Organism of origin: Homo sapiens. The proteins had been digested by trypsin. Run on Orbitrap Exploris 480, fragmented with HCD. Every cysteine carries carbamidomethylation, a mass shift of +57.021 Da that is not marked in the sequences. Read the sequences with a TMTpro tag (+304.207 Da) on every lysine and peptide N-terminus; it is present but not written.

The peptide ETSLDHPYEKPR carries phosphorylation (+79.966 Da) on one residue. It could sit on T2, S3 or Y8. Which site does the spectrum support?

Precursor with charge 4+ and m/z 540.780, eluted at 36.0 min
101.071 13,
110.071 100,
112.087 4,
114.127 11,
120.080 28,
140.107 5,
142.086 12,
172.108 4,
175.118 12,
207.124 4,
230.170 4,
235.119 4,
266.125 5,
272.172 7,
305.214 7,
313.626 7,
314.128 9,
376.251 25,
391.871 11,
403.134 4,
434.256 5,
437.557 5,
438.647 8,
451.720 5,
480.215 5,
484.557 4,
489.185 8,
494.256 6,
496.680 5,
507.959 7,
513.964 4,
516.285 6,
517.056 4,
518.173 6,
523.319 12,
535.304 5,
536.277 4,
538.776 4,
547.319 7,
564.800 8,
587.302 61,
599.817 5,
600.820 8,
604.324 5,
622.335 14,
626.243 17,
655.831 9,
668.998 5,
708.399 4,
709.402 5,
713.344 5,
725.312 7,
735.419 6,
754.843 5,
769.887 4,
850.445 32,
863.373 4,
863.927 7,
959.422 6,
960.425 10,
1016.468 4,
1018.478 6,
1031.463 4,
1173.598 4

The site of modification is Y8; the peptide is ETSLDHPY(ph)EKPR. There is a fit between y6++ at 587.302, b3 at 622.335 and b5 at 850.445 and Y8, and none between y6++ at 587.302, b3 at 622.335 and b5 at 850.445 and S3. Putting the modification on Y8 matches y6++ at 587.302, b3 at 622.335 and b5 at 850.445; putting it on T2 does not.

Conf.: high
Peak assignments: H immonium = 110.07, R-NH3 immonium = 112.09, y1 = 175.12, internal-HP-CO = 207.12, internal-HP = 235.12, y2 = 272.17, intact tag = 305.21, y6+++ = 391.87, b1 = 434.26, y7+++ = 437.56, b6++ = 494.26, p-H3PO4++++ = 516.29, b2 = 535.30, p-H2O++++ = 536.28, y5++ = 538.78, y6++ = 587.30, b3-H2O = 604.32, b3 = 622.34, y7++ = 655.83, y8++ = 713.34, b4 = 735.42, y9++ = 769.89, b5 = 850.45, y11++ = 863.93, y6 = 1173.60